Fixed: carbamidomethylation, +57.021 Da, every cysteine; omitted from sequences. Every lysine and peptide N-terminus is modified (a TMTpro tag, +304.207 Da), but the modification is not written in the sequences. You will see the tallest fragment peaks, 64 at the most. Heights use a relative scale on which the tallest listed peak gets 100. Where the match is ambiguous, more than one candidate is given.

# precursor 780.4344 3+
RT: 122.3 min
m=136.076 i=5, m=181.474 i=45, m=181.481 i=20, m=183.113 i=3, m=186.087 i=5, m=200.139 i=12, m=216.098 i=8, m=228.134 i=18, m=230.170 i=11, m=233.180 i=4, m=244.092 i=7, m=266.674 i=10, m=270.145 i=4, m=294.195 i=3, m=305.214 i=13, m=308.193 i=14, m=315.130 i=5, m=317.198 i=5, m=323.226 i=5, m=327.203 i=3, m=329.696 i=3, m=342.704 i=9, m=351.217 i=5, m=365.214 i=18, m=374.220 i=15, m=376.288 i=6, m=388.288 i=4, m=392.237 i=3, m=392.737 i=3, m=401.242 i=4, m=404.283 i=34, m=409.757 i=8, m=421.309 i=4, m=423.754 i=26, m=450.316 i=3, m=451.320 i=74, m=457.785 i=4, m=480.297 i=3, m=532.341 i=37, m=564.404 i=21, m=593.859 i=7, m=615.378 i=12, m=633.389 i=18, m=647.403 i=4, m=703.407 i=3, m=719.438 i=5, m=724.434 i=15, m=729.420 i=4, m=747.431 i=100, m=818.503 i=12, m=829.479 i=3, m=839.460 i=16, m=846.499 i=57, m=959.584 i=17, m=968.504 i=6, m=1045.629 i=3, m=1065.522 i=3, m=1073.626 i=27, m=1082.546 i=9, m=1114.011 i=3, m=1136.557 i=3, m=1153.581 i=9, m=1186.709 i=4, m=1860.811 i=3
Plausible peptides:
1. VQTNVLNIANEDCIK (99%)
Modifications: only the fixed ones | Monoisotopic mass: 2338.2812 Da | Error: +0.1 ppm | Intensity explained: 69% | Bonds covered: 14 of 14 | Observed mass: 2338.281 Da
Peak assignments: 451.320: y1 | 564.404: y2 | 724.434: y3 | 839.460: y4 | 968.504: y5 | 1082.546: y6 | 1153.581: y7 | 404.283: b1 | 532.341: b2 | 633.389: b3 | 747.431: b4 | 846.499: b5 | 959.584: b6 | 1073.626: b7 | 1186.709: b8 | 1065.522: y6-NH3 | 1136.557: y7-NH3 | 615.378: b3-H2O | 729.420: b4-H2O | 829.479: b5-NH3 | 376.288: a1 | 719.438: a4 | 818.503: a5 | 1045.629: a7 | 186.087: int. AN | 200.139: int. LN-CO | 216.098: int. TN | 228.134: int. LN | 244.092: int. NE | 315.130: int. ANE | 327.203: int. NVL | 305.214: intact tag

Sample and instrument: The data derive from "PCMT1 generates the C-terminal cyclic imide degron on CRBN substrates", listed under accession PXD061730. Species listed for the study: Homo sapiens and Mus musculus. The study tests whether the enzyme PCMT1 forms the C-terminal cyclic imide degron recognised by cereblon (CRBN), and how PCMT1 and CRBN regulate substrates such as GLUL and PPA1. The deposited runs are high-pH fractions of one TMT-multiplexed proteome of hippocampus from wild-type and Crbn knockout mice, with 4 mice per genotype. Recorded for this sample: run type: fraction series; material: hippocampus; tmt channels: wild type and Crbn knockout mice (4 each); fraction: 10. Proteins were subjected to digestion with trypsin. MS instrument: Orbitrap Eclipse | fragmentation: HCD.